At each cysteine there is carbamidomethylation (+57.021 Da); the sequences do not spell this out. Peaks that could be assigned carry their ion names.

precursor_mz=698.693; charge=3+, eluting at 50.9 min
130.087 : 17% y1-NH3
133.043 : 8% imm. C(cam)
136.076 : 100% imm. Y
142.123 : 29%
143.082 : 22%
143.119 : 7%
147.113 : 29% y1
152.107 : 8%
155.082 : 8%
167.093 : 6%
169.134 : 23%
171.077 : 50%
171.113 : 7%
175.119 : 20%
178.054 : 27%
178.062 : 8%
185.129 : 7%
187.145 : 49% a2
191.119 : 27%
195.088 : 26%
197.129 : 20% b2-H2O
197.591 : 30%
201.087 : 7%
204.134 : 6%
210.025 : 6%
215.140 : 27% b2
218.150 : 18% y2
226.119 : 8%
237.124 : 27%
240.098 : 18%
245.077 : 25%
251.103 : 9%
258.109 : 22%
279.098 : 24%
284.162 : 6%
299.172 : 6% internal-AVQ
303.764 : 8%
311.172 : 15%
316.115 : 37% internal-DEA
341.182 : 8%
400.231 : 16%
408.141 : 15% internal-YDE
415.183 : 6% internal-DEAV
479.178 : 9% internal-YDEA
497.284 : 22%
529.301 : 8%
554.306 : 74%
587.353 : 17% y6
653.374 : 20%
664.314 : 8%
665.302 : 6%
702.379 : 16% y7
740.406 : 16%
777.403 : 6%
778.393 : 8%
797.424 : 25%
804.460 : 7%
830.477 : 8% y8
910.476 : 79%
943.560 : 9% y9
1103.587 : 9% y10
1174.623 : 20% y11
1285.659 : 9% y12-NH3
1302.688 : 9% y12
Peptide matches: {"LTYDEAVQACLKDGAQIAK": 0.99}
PTMs: only the fixed ones
Formula: C90H148N24O31S
Theoretical neutral mass: 2093.0463 Da
Share of listed intensity explained: 36%
Protein: Hyaluronan and proteoglycan link protein 1 (HAPLN1, Q28381)
Protein positions: 270-288
Protein's organism: Equus caballus
Observed mass: 2093.057 Da

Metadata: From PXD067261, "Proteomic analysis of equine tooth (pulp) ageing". The sample derives from Equus caballus. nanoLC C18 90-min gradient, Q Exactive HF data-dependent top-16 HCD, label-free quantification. Sample conditions: material: dental pulp of cheek tooth; extract: guanidine hydrochloride extract. Proteins were digested with trypsin. The spectra were recorded on Q Exactive HF.